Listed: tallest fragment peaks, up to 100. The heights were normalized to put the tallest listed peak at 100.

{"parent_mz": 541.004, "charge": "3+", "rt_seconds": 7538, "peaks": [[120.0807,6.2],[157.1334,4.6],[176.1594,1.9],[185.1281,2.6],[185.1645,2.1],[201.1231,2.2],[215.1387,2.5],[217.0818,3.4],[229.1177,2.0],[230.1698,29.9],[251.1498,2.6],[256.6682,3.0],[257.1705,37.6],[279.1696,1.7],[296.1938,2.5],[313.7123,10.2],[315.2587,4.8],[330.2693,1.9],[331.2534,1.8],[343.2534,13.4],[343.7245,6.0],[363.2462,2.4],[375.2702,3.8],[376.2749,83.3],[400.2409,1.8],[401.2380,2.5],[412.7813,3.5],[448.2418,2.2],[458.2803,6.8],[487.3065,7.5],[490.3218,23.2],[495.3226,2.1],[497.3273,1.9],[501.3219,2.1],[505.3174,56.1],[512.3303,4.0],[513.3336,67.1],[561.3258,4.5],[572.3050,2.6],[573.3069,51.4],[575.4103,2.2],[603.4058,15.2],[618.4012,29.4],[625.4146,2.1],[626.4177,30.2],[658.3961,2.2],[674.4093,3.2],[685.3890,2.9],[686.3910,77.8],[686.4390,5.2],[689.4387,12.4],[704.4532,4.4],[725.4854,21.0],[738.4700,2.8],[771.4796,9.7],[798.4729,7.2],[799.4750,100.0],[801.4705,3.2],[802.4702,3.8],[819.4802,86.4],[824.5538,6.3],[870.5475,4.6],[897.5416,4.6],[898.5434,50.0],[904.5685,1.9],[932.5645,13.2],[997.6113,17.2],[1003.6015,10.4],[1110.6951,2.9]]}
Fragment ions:
m/z 120.0807: immonium F
m/z 230.1698: cleaved tag
m/z 315.2587: a1
m/z 343.2534: b1
m/z 376.2749: y1
m/z 487.3065: y2-H2O
m/z 490.3218: b2
m/z 505.3174: y2
m/z 575.4103: a3
m/z 603.4058: b3
m/z 618.4012: y3
m/z 686.4390: b4-H2O
m/z 689.4387: y4
m/z 704.4532: b4
m/z 801.4705: b5-H2O
m/z 819.4802: b5
m/z 904.5685: a6
m/z 932.5645: b6
m/z 1003.6015: b7
Shortlist:
1) [TMT6plex]-IFITDLALEK[TMT6plex], near certain, 99%
Mods: a TMT 6/10/11-plex tag on the N-terminus and a TMT 6/10/11-plex tag on K10 | Matched intensity: 41% | Bonds covered: 9 of 9 | Protein match: Fermitin 2 (Fit2, Q9VVD2) | Organism: Drosophila melanogaster | Observed mass: 1619.990 Da
Likely co-fragmented peptide: [TMT6plex]-LDDLLVVLHK[TMT6plex] (3+, m/z 541.68): b2 458.2803, y2 513.3336, b3 573.3069, y3 626.4177, b4 686.3910, y4 725.4854, b5 799.4750, y5 824.5538, b6 898.5434, b7 997.6113, b8 1110.6951

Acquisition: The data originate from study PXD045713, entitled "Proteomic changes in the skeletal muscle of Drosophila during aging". The sample under study is from Drosophila melanogaster. Sample conditions: run type: fraction series; strain: w1118; material: thorax (skeletal muscle), male; mixed conditions: age 1 week and 8 weeks; fraction: 10. Proteins were cut into peptides with trypsin. The measurements used Orbitrap Fusion as the mass spectrometer and HCD for fragmentation.